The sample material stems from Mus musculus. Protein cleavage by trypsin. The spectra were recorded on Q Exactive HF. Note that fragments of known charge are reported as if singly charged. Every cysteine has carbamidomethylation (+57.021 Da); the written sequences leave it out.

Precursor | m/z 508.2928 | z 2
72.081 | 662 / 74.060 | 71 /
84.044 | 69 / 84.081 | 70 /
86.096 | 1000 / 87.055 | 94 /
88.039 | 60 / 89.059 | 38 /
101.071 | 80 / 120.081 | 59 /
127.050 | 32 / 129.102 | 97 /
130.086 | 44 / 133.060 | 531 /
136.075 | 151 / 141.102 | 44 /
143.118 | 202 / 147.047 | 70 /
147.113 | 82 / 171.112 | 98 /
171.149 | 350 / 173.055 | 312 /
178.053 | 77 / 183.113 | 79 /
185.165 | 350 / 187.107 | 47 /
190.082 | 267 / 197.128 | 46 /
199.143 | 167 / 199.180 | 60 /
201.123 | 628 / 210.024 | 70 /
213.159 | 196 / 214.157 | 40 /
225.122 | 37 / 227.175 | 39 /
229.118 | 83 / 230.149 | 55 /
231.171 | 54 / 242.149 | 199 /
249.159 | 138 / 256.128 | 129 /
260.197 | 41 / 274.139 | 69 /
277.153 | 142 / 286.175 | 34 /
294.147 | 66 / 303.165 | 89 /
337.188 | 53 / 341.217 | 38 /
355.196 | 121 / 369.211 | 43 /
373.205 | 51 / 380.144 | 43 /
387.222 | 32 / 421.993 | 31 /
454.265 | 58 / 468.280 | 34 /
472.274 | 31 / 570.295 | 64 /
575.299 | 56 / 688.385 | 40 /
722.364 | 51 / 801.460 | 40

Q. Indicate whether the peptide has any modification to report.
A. The answer is no.

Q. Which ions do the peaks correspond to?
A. 133.060 -> y1 | 190.082 -> y2 | 303.165 -> y3 | 199.143 -> b2 | 286.175 -> b3 | 373.205 -> b4 | 472.274 -> b5 | 173.055 -> y2-17 | 355.196 -> b4-18 | 454.265 -> b5-18 | 171.149 -> a2 | 143.118 -> internal-LG-28 | 171.112 -> internal-LG | 185.165 -> internal-VL-28 | 187.107 -> internal-VS | 213.159 -> internal-VL | 242.149 -> internal-LQ | 256.128 -> internal-VSS-18 | 274.139 -> internal-VSS | 341.217 -> internal-VLQ | 387.222 -> internal-SSVL | 72.081 -> immonium V | 84.044 -> immonium Q-17 | 86.096 -> immonium L/I | 87.055 -> immonium N | 101.071 -> immonium Q

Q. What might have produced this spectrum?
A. VVSSVLQLGN [99%]

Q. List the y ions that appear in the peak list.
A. y1, y2 and y3.